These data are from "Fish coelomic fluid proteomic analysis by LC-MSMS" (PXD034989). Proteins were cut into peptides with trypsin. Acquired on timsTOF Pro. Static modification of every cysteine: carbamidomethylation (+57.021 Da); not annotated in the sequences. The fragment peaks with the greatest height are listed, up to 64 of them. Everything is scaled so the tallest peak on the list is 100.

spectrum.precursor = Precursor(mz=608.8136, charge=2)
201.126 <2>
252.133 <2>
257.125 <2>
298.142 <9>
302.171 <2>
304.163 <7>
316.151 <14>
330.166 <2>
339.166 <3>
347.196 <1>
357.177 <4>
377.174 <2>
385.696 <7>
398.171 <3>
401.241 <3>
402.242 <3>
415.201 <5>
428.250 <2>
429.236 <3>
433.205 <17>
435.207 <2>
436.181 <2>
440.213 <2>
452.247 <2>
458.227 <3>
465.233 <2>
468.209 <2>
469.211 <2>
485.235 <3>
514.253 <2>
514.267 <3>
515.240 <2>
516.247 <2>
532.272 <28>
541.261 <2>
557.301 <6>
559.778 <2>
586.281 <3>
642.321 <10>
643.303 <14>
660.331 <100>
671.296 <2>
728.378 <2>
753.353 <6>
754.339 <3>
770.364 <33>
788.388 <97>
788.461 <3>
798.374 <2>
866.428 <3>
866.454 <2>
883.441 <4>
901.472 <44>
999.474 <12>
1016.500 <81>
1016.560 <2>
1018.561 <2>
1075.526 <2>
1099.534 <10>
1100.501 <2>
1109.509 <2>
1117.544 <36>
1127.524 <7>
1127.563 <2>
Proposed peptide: VTDLQQVEER
How sure: firm, 99%
Modifications: none | Molecular formula: C50H85N15O20 | Error: +2.6 ppm | Intensity explained: 81% | Backbone bonds with an ion: 8 of 9 | Measured neutral mass: 1215.613 Da | Order taken from the database: E9-R10
Peak annotations:
201.13 b2
257.13 int(QQ)
298.14 b3-H2O
304.16 y2
316.15 b3
330.17 int(TDL)
357.18 int(DLQ)
385.70 y6-H2O++
401.24 a4
415.20 y3-H2O
429.24 b4
433.21 y3
458.23 int(TDLQ)
485.24 int(DLQQ)
514.27 y4-H2O
515.24 y4-NH3
532.27 y4
557.30 b5
642.32 y5-H2O
643.30 y5-NH3
660.33 y5
788.39 y6
901.47 y7
999.47 y8-NH3
1016.50 y8
1099.53 y9-H2O
1117.54 y9